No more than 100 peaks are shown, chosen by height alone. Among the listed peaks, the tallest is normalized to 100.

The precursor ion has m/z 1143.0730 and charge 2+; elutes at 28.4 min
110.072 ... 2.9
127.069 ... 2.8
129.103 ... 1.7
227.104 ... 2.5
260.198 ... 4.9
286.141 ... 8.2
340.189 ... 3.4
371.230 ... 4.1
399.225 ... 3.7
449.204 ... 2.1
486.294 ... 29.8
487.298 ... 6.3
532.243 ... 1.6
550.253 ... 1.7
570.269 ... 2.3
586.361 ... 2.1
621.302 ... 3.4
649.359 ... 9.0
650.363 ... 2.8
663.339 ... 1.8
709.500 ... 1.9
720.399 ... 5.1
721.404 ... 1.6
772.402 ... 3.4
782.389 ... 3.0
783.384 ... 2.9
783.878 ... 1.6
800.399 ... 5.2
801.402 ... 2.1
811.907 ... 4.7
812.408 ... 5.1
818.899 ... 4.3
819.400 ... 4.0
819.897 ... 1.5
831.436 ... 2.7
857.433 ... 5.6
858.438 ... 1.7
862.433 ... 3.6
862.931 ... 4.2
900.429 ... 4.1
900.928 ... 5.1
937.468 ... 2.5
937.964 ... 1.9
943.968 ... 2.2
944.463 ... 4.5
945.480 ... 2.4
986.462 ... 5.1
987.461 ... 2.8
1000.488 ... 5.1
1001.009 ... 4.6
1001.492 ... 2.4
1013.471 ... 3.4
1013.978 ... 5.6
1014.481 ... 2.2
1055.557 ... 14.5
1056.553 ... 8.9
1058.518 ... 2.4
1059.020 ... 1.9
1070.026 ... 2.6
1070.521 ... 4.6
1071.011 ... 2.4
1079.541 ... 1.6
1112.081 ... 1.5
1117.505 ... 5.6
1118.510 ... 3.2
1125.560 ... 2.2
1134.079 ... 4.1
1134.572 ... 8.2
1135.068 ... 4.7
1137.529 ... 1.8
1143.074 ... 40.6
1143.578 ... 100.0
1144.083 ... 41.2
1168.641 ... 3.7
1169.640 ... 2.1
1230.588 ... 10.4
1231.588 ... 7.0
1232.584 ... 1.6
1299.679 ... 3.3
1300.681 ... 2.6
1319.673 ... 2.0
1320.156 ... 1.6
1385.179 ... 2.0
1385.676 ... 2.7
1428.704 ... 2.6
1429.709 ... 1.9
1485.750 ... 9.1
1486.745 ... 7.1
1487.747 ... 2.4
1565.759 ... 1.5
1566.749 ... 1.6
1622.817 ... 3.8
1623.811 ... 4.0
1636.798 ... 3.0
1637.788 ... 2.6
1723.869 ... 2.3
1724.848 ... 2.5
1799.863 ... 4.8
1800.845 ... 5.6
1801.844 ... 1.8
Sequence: GIDIYTHGEMLPTHAYPELK
Conf.: 99%
PTMs: none; Theoretical neutral mass: 2284.1198 Da; Error: +5.1 ppm; Intensity explained: 86%; Backbone bonds with an ion: 14 of 19; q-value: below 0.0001; Source protein: Hydroxylamine reductase (hcp, A0A0H3A6S9); Location: 283-302; Species: Nitratidesulfovibrio vulgaris
Annotated peaks:
p^2+ iso1: 1143.578
p^2+ iso2: 1144.083
p^2+: 1143.074
y4: 486.294
y9: 1055.557
b11: 1230.588
y13: 1485.750
y5: 649.359
y9 iso1: 1056.553
b3: 286.141
p-17^2+: 1134.572
y13 iso1: 1486.745
b11 iso1: 1231.588
y4 iso1: 487.298
b10: 1117.505
b18^2+ iso1: 1013.978
b7: 800.399
b16^2+ iso1: 900.928
y14^2+ iso1: 812.408
b9: 986.462
y6: 720.399
y2: 260.198
b16: 1799.863
p-17^2+ iso1: 1135.068
y14^2+: 811.907
b19^2+ iso1: 1070.521
y16^2+ iso1: 944.463
b15^2+: 818.899
y15^2+ iso1: 862.931
y3-18: 371.230
p-18^2+: 1134.079
b16^2+: 900.429
y14 iso1: 1623.811
b15^2+ iso1: 819.400
y14: 1622.817
y10: 1168.641
b4: 399.225
y15^2+: 862.433
int PEL: 340.189
a7: 772.402
b18^2+: 1013.471
y11: 1299.679
b10 iso1: 1118.510
b15: 1636.798
b7-18: 782.389
H immonium: 110.072
b9 iso1: 987.461
y5 iso1: 650.363
b19^2+: 1070.026
b15 iso1: 1637.788
b13: 1428.704
y11 iso1: 1300.681
int PE: 227.104
y13 iso2: 1487.747
y15: 1723.869
int PTHAY: 570.269
y16^2+: 943.968
b18^2+ iso2: 1014.481
b7 iso1: 801.402
y10 iso1: 1169.640
b13 iso1: 1429.709
b6: 663.339
b10-18^2+: 550.253
y1-18: 129.103
y6 iso1: 721.404
b14 iso1: 1566.749
b11 iso2: 1232.584
b14: 1565.759
b15^2+ iso2: 819.897

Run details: Species listed for the study: Nitratidesulfovibrio vulgaris str. Hildenborough and Methanococcus maripaludis S2. Recorded for this sample: material: whole cells; medium: CCMA medium, anaerobic, 37 °C; time: stationary phase. Digestion was done with trypsin. Instrument: Orbitrap Exploris 480 (fragmentation by HCD).